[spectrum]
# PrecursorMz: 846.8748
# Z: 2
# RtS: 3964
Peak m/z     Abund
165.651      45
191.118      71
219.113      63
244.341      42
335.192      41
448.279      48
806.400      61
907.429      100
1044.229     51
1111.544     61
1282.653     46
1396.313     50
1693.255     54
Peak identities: y(3) +STK at 335.192, y(4) +L at 448.279, y(7) +NED at 806.400, y(8) +T at 907.429, y(10) +GF at 1111.544, b(2) +FA at 219.113, a(2) at 191.118
Assignment: FAESM(+15.99)GFTNEDLSTK (confidence 0.90)
Chemical formula: C72H109N17O28S
Theoretical neutral mass: 1691.7349 Da
Precursor mass error: +0.1 ppm
Share of listed intensity explained: 61%
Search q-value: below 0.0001
Organism: Mus musculus
Measured neutral mass: 1691.735 Da
Residues the ladder does not order: F1-A2, E3-M5, G6-F7, N9-D11, S13-K15

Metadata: Organism: Mus musculus. Proteins were proteolysed with trypsin. Instrument: Orbitrap Exploris 480, HCD.